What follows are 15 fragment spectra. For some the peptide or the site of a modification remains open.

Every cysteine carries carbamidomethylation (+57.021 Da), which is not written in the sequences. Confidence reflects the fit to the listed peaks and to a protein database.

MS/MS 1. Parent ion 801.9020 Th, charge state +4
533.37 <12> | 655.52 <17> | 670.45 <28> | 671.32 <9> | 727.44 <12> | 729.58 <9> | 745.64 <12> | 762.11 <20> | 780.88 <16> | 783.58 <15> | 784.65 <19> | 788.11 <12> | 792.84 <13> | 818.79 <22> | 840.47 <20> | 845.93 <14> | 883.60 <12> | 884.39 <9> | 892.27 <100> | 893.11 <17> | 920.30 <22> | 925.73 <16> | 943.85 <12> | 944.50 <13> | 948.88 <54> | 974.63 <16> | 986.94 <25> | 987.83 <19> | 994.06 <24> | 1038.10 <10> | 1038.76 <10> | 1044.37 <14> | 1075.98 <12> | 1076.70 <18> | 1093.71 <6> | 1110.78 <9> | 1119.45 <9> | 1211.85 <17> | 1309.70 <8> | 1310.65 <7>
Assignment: TFQGVTEDSTNEIFLRPETAQGIFVNYK (90%)
Calculated mass: 3203.5775 Da | Explained intensity: 50% | Backbone bonds with an ion: 11 of 27
Peak labels: 533.37 [b5]; 670.45 [y5]; 671.32 [y5 13C]; 762.11 [y13^2]; 783.58 [y6]; 818.79 [y14^2]; 840.47 [y7]; 892.27 [y15^2]; 920.30 [b16^2]; 943.85 [y25^3]; 948.88 [y16^2]; 1119.45 [b20^2]; 1211.85 [b22^2]; 1309.70 [b12]; 1310.65 [b12 13C]

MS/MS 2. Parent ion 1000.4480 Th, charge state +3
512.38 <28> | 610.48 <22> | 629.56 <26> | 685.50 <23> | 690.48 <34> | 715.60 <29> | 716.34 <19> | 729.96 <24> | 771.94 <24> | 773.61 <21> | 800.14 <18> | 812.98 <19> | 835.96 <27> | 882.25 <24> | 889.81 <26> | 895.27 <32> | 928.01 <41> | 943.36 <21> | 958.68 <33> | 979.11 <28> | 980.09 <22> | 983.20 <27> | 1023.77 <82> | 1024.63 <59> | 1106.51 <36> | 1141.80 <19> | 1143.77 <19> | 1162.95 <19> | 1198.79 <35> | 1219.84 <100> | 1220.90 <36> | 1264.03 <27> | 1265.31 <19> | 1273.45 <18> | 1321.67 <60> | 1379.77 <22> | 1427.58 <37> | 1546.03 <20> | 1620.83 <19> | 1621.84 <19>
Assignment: AFDHDEGPNTGGMGAYCPVPHISDDVLK (90%)
Calculated mass: 2998.3226 Da | Explained intensity: 62% | Backbone bonds with an ion: 13 of 27
Peak labels: 512.38 [y9^2]; 610.48 [y11^2]; 690.48 [y12^2]; 715.60 [b6]; 771.94 [y13^2]; 835.96 [y15^2]; 882.25 [b17-H2O^2]; 889.81 [y25^3]; 928.01 [y26^3]; 958.68 [y18^2]; 1023.77 [y9]; 1024.63 [y9 13C]; 1141.80 [b11]; 1162.95 [b22^2]; 1198.79 [b12 or y23-H2O^2]; 1219.84 [y11]; 1220.90 [y11 13C]; 1265.31 [y24^2]; 1379.77 [y12]; 1427.58 [b27^2]; 1620.83 [b16]; 1621.84 [b16 13C]

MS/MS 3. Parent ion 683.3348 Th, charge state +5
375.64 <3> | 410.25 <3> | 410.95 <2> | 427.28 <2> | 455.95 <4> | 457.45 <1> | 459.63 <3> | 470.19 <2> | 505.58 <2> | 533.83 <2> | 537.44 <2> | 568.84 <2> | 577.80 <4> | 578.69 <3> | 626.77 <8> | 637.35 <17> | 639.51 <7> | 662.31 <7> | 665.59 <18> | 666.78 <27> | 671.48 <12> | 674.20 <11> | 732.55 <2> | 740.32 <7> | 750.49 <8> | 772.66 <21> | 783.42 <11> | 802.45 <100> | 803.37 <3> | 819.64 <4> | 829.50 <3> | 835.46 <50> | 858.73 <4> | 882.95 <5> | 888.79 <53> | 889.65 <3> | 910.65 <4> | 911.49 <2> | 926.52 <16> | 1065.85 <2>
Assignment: HGMTPIICVGETDEERESGKANDVVGEQVKK (90%)
Calculated mass: 3411.6399 Da | Explained intensity: 65% | Backbone bonds with an ion: 7 of 30
Peak labels: 427.28 [b4]; 455.95 [b8^2]; 637.35 [b6]; 671.48 [y6-NH3]; 740.32 [y20^3]; 750.49 [b7]; 783.42 [y21^3]; 802.45 [y22^3]; 835.46 [b15^2 or y23^3]; 888.79 [y24^3]; 910.65 [b8]; 911.49 [b8 13C]; 926.52 [y25^3]

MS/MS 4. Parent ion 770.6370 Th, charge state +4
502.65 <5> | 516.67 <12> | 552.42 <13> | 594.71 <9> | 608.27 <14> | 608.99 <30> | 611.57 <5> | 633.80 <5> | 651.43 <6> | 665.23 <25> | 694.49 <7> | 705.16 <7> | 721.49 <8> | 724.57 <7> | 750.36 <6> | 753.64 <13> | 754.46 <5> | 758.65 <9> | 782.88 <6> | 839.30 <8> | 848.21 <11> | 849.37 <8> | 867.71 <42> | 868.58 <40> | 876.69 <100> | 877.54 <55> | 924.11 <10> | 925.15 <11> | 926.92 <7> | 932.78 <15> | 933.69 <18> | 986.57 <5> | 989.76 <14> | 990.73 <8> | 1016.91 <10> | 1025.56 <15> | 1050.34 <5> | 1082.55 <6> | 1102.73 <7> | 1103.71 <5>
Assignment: YRELQDIIAILGMDELSDEDKQTVER (90%)
Calculated mass: 3078.5179 Da | Explained intensity: 36% | Backbone bonds with an ion: 5 of 25
Peak labels: 608.27 [b10^2]; 665.23 [b11^2]; 721.49 [y19^3]; 848.21 [y14^2]; 876.69 [y15^2]; 924.11 [y16-H2O^2]; 932.78 [y16^2]; 986.57 [y8-H2O]; 989.76 [y17^2]; 1102.73 [b9]; 1103.71 [b9 13C]

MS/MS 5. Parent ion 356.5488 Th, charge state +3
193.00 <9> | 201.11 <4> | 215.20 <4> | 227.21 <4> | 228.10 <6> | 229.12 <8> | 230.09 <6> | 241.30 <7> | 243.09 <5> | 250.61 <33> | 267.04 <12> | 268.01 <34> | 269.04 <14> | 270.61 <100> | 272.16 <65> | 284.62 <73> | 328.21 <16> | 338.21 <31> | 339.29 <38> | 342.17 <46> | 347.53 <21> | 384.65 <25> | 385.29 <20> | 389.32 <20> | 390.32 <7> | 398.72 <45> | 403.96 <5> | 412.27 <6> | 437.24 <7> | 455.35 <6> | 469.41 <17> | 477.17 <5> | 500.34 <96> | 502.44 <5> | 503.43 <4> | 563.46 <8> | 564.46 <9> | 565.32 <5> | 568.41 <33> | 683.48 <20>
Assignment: ARIAGVDIPR (99%)
Calculated mass: 1066.6247 Da | Explained intensity: 49% | Backbone bonds with an ion: 6 of 9
Peak labels: 228.10 [b2]; 272.16 [y2]; 284.62 [b6^2]; 342.17 [b7^2]; 385.29 [y3]; 398.72 [b8^2]; 412.27 [b4]; 469.41 [b5]; 500.34 [y4]; 568.41 [b6]; 683.48 [b7]

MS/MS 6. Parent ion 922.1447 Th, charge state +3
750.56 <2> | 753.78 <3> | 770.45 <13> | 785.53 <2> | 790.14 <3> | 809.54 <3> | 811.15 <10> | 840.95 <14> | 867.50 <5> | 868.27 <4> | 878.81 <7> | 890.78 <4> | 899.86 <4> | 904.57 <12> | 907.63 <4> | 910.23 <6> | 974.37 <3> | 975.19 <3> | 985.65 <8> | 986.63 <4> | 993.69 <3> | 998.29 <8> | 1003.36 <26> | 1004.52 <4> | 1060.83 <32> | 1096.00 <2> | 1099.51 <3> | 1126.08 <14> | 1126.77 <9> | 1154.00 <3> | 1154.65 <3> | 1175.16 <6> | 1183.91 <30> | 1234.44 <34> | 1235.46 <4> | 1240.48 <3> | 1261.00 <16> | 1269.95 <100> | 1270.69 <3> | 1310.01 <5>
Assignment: LIATDMDGTLLNAAHEISQPNIDAIK (99%)
Calculated mass: 2763.4113 Da | Explained intensity: 72% | Backbone bonds with an ion: 10 of 25
Peak labels: 770.45 [y7]; 811.15 [y15^2]; 840.95 [y24-H2O^3]; 867.50 [y16^2]; 985.65 [y9]; 986.63 [y9 13C]; 1003.36 [y19^2]; 1060.83 [y20^2]; 1126.08 [y21^2]; 1183.91 [y22^2]; 1234.44 [y23^2]; 1261.00 [y24-H2O^2 or y24-NH3^2]; 1269.95 [y24^2]

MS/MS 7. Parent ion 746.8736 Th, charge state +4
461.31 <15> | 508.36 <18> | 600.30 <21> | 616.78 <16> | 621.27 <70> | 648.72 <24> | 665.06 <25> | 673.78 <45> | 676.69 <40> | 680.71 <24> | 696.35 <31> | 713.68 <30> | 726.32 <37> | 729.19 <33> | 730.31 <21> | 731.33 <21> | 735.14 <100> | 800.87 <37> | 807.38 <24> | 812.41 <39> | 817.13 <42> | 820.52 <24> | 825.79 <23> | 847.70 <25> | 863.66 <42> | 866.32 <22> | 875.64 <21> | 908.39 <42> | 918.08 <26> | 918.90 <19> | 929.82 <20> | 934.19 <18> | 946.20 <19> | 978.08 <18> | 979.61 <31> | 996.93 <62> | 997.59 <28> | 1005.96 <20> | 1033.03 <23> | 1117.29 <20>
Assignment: TLDIGGDKELSYLNLPEEMNPFLGYR (90%)
Calculated mass: 2983.4637 Da | Explained intensity: 13% | Backbone bonds with an ion: 5 of 25
Peak labels: 508.36 [y4]; 817.13 [b15^2]; 866.32 [y7]; 979.61 [y8-H2O]; 997.59 [y8]; 1117.29 [b20^2]

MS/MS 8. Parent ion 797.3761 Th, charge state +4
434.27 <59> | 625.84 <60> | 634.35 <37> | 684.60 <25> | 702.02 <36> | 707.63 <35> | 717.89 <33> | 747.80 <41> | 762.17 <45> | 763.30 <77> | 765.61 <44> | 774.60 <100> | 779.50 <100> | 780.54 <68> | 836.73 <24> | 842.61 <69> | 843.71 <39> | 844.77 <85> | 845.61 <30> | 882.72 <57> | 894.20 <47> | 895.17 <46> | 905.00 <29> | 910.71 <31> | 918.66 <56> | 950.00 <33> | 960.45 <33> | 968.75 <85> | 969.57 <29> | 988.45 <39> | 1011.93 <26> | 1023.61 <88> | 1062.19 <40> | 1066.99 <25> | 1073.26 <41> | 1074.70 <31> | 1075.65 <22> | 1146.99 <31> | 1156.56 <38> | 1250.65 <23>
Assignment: NLGIHVASPVFDGANDDDVWSTIEEAGMAR (90%)
Calculated mass: 3185.4724 Da | Explained intensity: 24% | Backbone bonds with an ion: 5 of 29
Peak labels: 434.27 [y4]; 625.84 [b12^2 or y11^2]; 634.35 [y6 or b6]; 763.30 [y7]; 905.00 [y16^2]; 968.75 [y18^2 or b19^2]; 988.45 [b10]; 1062.19 [b20^2]; 1250.65 [y11 or b12]

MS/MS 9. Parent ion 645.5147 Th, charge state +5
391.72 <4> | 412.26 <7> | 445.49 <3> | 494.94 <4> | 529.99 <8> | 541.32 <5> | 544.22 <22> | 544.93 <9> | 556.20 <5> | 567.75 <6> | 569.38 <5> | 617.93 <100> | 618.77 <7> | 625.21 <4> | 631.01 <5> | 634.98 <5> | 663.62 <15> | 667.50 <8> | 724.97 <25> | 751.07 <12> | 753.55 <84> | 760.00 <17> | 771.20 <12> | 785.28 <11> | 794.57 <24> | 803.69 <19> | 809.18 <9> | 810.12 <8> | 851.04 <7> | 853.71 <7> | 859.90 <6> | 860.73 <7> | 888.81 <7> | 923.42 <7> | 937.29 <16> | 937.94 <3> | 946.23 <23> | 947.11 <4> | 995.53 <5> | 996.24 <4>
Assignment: ESKNDPELGKYWASLGDVFVNDAFGTAHR (90%)
Calculated mass: 3222.5370 Da | Explained intensity: 66% | Backbone bonds with an ion: 9 of 28
Peak labels: 494.94 [y9^2]; 541.32 [y5]; 544.22 [y10^2]; 556.20 [b5-H2O]; 617.93 [y11^2]; 667.50 [y12^2]; 753.55 [y14^2]; 760.00 [b13^2]; 771.20 [y21^3]; 794.57 [b14-H2O^2]; 803.69 [b14^2]; 853.71 [y16^2]; 859.90 [b15^2]; 937.29 [b17-H2O^2 or b17-NH3^2]; 946.23 [b17^2]; 995.53 [b18^2]

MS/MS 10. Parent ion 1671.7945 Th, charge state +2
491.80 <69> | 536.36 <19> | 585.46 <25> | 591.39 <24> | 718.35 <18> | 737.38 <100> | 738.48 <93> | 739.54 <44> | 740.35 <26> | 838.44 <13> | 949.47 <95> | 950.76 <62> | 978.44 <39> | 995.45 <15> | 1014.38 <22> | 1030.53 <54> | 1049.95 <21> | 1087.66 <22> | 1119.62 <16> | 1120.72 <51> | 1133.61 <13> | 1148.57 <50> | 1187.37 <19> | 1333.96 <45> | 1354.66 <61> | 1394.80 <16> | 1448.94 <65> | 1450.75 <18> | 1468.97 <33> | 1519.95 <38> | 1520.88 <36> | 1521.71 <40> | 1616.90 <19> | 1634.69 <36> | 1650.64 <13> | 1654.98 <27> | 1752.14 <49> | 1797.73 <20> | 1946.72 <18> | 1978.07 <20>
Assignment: WIDSSEVTDENAAEYLADVDGILVPGGFGFR (60%)
Peak labels: 718.35 [b6]; 737.38 [y7]; 949.47 [y9]; 1119.62 [y11]; 1333.96 [y13]; 1448.94 [y14]; 1519.95 [y15]; 1520.88 [y15 13C]; 1978.07 [y19-H2O]

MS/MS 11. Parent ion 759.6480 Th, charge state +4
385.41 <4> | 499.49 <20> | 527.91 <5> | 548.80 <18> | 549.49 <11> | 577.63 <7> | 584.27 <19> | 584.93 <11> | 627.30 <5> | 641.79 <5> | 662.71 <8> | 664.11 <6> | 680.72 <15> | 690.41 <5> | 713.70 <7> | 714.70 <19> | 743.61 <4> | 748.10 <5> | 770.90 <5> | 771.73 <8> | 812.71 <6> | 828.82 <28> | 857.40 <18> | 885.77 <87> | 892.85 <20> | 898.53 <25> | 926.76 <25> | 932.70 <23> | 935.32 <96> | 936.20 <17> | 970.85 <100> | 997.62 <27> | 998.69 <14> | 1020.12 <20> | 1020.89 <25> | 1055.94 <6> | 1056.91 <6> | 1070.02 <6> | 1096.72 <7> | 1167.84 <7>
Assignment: not identified

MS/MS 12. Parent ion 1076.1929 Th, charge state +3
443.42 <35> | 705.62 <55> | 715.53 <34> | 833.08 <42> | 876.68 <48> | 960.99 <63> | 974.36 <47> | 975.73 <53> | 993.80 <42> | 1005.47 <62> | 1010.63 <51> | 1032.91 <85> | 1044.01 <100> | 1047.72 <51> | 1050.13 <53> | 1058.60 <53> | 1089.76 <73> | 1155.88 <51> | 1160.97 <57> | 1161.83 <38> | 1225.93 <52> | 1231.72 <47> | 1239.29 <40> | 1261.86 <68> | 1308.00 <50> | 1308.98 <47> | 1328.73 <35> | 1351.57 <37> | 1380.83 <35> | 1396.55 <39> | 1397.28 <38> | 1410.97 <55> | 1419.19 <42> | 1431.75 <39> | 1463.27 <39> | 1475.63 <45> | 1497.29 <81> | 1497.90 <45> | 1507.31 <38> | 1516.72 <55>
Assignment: NVDVDAYEVGQEVSVDTFVAGDVIDVTGVSK (60%)
Peak labels: 705.62 [y7]; 1005.47 [b9]; 1032.91 [y10]; 1089.76 [y11]; 1155.88 [b22^2]; 1160.97 [y12]; 1161.83 [y12 13C]; 1225.93 [y24^2]; 1261.86 [b24^2]; 1497.29 [b29^2]; 1507.31 [y29^2]

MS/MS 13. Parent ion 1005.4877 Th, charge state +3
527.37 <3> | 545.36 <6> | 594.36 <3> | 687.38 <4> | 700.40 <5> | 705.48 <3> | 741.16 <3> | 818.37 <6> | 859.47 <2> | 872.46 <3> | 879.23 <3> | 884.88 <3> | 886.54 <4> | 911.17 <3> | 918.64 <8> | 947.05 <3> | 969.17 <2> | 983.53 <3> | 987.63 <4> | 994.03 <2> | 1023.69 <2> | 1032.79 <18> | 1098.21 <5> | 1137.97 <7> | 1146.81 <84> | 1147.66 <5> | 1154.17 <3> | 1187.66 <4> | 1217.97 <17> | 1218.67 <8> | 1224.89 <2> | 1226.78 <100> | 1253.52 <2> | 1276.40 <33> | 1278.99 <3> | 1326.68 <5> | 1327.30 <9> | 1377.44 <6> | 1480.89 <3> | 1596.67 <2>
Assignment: GGFTTVCPMPNTRPVPDSVEHFEALQK (90%)
Calculated mass: 3013.4426 Da | Explained intensity: 78% | Backbone bonds with an ion: 10 of 26
Peak labels: 545.36 [b6-H2O]; 594.36 [y10^2]; 700.40 [y12^2]; 872.46 [y7]; 884.88 [y23^3]; 918.64 [y24^3 or y16-NH3^2]; 983.53 [y8-H2O]; 1023.69 [y18-H2O^2]; 1032.79 [y18^2]; 1098.21 [y19^2]; 1146.81 [y20^2]; 1187.66 [y10]; 1217.97 [y21-H2O^2 or y21-NH3^2]; 1226.78 [y21^2]; 1276.40 [y22^2]; 1326.68 [y23^2]; 1377.44 [y24^2]

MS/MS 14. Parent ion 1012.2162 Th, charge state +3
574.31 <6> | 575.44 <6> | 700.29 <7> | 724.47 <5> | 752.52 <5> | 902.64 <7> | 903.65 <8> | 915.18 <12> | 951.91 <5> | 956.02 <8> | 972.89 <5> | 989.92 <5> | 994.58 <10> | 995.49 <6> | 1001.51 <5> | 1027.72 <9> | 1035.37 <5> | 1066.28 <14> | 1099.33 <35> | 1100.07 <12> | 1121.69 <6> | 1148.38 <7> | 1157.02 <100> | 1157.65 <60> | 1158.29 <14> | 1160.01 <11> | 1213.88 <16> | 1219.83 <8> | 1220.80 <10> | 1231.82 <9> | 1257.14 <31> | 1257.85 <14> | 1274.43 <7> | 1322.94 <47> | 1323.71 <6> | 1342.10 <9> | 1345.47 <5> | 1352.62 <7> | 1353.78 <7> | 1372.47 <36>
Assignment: YEVMSIPTLIVFKDGQPVDKVVGFQPK (90%)
Calculated mass: 3033.6249 Da | Explained intensity: 32% | Backbone bonds with an ion: 4 of 26
Peak labels: 752.52 [b13-H2O^2]; 902.64 [y8]; 915.18 [y25^3]; 1099.33 [y20-H2O^2]; 1157.02 [y21^2]; 1257.14 [y23^2]

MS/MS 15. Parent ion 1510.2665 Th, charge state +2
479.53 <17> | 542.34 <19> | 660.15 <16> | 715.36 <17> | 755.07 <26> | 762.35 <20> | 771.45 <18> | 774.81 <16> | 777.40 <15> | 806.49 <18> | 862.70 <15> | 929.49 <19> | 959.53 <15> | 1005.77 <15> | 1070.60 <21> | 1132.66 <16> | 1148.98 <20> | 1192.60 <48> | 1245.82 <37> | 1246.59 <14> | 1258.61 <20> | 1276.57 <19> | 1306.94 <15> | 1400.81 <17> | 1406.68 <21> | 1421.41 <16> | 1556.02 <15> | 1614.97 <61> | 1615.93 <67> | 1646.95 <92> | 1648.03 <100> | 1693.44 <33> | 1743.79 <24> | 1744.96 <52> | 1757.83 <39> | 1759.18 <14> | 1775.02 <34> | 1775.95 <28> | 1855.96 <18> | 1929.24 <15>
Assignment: ITEDVLEQFGIQPNEASQFVNTIADIK (90%)
Calculated mass: 3018.5186 Da | Explained intensity: 33% | Backbone bonds with an ion: 5 of 26
Peak labels: 542.34 [y5-NH3]; 1132.66 [b10]; 1148.98 [y10]; 1245.82 [b11]; 1306.94 [y12]; 1646.95 [y15]; 1648.03 [y15 13C]; 1775.02 [y16]; 1775.95 [y16 13C]

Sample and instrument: The sample was obtained from Staphylococcus aureus subsp. aureus str. Newman. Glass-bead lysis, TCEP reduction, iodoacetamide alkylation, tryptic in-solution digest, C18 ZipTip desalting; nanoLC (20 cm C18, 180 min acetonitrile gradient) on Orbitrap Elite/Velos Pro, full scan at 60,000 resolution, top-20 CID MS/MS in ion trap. Enzyme: trypsin. Low-resolution MS/MS; allow 0.5 m/z on fragment masses.